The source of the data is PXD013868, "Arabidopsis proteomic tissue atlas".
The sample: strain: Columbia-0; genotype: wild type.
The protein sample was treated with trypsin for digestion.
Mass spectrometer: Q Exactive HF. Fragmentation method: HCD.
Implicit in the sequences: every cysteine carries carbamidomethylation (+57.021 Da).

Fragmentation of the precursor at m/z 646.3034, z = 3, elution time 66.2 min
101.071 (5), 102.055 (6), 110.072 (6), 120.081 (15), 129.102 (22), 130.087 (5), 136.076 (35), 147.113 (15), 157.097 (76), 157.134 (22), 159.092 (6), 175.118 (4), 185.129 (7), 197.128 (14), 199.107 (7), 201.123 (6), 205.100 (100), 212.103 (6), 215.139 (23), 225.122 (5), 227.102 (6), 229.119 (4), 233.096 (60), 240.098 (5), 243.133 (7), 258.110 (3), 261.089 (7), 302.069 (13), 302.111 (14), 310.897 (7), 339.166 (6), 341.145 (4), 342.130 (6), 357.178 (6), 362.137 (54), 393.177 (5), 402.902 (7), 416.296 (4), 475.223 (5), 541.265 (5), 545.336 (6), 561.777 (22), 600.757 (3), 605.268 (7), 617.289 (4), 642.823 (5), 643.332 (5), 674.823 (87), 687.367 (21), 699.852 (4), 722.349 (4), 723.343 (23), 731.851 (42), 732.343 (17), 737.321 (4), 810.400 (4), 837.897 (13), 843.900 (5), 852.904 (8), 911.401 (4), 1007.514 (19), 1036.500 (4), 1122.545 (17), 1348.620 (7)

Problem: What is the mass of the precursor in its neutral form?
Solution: 1935.888 Da, obtained as 3 × (m/z − 1.00728).

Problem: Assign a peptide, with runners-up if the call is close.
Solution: {"TMEINPEN[+0.9840]SIM[+15.9949]DELRK": "99%"}

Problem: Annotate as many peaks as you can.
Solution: 147.113 (y1), 416.296 (y3), 545.336 (y4), 1007.514 (y8), 1122.545 (y9), 561.777 (y9²⁺), 1348.620 (y11), 674.823 (y11²⁺), 731.851 (y12²⁺), 852.904 (y14²⁺), 233.096 (b2), 362.137 (b3), 475.223 (b4), 129.102 (y1-H2O), 130.087 (y1-NH3), 643.332 (y5-NH3), 617.289 (y10-H2O²⁺), 642.823 (y11-CH4SO²⁺), 723.343 (y12-NH3²⁺), 843.900 (y14-H2O²⁺), 205.100 (a2), 199.107 (int(PE-CO)), 201.123 (int(SI)), 212.103 (int(NP)), 215.139 (int(EI-CO)), 225.122 (int(EI-H2O)), 227.102 (int(PE)), 243.133 (int(EI)), 261.089 (int(ME)), 339.166 (int(EIN-H2O)), 341.145 (int(NPE)), 342.130 (int(PEN[+0.9840])), 357.178 (int(EIN)), 102.055 (immonium E)

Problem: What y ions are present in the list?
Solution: y1, y3, y4, y8, y9, y11, y12 and y14.